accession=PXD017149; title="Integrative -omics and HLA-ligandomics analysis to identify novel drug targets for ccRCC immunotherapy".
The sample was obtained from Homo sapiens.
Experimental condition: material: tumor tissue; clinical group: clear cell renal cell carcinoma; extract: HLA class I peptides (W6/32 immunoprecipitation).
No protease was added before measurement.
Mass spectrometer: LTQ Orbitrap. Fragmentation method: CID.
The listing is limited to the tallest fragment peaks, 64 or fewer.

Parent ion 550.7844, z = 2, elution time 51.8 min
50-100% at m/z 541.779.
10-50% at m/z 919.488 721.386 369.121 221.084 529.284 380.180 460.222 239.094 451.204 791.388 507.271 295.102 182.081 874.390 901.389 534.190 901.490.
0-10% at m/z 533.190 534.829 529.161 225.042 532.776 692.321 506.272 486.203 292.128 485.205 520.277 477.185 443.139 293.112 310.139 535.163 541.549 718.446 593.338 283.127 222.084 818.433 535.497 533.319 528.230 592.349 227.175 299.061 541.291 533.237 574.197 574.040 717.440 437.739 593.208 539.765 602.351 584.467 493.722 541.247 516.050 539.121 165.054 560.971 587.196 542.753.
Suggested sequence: IIIHDEPTY (confidence 0.99)
Modified residues: none; Chemical formula: C51H77N11O16; Theoretical neutral mass: 1099.5550 Da; Bond coverage: 5 of 8; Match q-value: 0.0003; From protein: Inactive tyrosine-protein kinase PEAK1 (PEAK1, Q9H792); Residues: 608-616; Observed mass: 1099.554 Da; Order not shown by the fragments: I3-D5
Fragment annotation:
182.081 y1
227.175 b2
283.127 y2
380.180 y3
541.779 parent-H2O++
592.349 b5
721.386 b6
818.433 b7
874.390 y7
919.488 b8